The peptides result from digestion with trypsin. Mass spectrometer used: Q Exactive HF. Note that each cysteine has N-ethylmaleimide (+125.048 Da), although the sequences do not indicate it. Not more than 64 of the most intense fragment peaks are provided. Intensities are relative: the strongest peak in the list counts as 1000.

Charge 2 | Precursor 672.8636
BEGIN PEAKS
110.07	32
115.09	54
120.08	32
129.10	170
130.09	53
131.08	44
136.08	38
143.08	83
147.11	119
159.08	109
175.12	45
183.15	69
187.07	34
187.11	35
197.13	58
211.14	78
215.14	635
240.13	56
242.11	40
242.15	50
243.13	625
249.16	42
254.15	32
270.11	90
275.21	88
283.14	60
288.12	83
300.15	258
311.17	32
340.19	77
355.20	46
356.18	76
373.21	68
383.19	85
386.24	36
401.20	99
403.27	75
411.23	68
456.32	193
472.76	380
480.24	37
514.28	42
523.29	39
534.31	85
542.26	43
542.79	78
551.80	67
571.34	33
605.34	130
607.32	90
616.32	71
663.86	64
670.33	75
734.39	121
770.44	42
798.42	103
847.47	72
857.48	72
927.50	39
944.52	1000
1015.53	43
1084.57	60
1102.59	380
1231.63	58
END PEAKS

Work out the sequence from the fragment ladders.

With a charge of 2+, the precursor at m/z 672.8636 amounts to 1343.713 Da as a neutral molecule.

y ladder, read from the C-terminal end, beginning with water plus a proton (19.018):
y1 147.11: +128.09 = K
y2 275.21: +128.10 = K
y3 403.27: +128.06 = Q
y4 534.31: +131.04 = M
y5 605.34: +71.03 = A
y6 734.39: +129.05 = E
y7 847.47: +113.08 = L/I
y8 944.52: +97.05 = P
y10 1102.59: +158.07 = maybe A + S, or G + T; order not shown
y11 1231.63: +129.04 = E
Difference between MH+ and the last y ion: 113.09 = L/I

b series, read from the N-terminus, starting from a proton (1.007):
b2 243.13: +242.12 = maybe E + L/I, or K + N; order not shown
b3 300.15: +57.02 = G
b4 401.20: +101.05 = T

The peptide assignment is IEGTPLEAMQKK, for which the calculated mass is 1343.712 Da. The masses do not tell L from I, so that choice is not read from the ladders.

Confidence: 99%
Identified fragments: y8 (944.52) | a2 (215.14) | b2 (243.13) | y8^2+ (472.76) | y10 (1102.59) | b3 (300.15) | y1-18 (129.10) | y5 (605.34) | y6 (734.39) | y1 (147.11) | GT internal (159.08) | b4 (401.20) | EGT-18 internal (270.11) | y11-18^2+ (607.32) | y2 (275.21) | b4-18 (383.19) | y4 (534.31) | EGT internal (288.12) | PL internal (211.14) | y10-18^2+ (542.79) | PLE internal (340.19) | y3 (403.27) | y7 (847.47) | y11^2+ (616.32) | PL-28 internal (183.15) | PLEA internal (411.23) | a4 (373.21) | y10^2+ (551.80) | parent-18^2+ (663.86) | y10-18 (1084.57) | y11 (1231.63) | y1-17 (130.09) | GT-28 internal (131.08) | PLEAM internal (542.26) | y9-18^2+ (514.28) | y9^2+ (523.29) | y8-17 (927.50) | b5-18 (480.24) | y3-17 (386.24) | EG internal (187.07)